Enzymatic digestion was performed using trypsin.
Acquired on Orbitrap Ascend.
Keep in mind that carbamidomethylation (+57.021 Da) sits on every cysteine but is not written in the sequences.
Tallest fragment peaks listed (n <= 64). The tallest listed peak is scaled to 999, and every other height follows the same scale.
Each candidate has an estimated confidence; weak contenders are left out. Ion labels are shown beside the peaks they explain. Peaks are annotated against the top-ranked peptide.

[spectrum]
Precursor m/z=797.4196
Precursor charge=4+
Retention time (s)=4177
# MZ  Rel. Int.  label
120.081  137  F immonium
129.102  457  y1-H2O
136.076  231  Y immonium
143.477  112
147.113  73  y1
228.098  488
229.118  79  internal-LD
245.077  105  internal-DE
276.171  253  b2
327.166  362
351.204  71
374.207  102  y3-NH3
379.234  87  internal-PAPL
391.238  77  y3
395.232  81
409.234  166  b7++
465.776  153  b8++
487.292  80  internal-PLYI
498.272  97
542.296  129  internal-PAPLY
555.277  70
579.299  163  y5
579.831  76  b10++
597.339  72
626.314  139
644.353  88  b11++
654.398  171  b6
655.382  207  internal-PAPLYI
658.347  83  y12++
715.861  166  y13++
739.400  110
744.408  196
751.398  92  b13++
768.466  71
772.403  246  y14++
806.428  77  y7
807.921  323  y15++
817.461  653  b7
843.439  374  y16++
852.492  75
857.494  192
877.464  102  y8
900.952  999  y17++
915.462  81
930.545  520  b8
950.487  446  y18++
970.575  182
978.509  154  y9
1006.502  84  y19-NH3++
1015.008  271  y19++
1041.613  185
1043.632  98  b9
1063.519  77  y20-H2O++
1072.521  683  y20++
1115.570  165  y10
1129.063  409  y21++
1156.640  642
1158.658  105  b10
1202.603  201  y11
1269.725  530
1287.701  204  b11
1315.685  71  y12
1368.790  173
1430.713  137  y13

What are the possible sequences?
{"FKPAPLYILDEVDAALDLSHTANIGMMIK": "99%"}